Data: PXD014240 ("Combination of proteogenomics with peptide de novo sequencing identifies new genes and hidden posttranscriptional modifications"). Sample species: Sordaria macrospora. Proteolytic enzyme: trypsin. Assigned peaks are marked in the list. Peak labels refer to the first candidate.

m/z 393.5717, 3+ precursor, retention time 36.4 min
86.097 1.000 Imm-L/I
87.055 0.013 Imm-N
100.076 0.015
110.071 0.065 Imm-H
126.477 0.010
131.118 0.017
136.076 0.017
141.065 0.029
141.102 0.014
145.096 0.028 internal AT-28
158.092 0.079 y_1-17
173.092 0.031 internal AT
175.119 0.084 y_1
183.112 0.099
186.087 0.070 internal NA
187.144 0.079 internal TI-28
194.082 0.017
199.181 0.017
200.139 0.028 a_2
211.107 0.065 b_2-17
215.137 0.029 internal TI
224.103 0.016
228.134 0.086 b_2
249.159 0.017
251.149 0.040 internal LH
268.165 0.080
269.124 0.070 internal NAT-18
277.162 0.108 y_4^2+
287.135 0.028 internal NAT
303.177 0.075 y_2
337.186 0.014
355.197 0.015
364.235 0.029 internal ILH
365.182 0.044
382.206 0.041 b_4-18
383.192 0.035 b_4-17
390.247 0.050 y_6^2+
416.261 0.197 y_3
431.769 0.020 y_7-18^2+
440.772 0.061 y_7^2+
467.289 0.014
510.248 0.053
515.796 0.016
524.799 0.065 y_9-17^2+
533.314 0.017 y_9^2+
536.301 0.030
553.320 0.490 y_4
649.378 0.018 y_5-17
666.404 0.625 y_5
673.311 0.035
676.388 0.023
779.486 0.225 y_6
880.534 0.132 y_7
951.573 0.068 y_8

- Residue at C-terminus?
  Arginine, written R.

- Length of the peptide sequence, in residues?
  Its length is 10 residues.

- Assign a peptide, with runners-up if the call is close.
  #1 LNATILHLQR (prob. 99%)

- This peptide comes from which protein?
  GTP-binding protein (SMACR_06451, A0A8S8ZEG6), residues 165 to 174.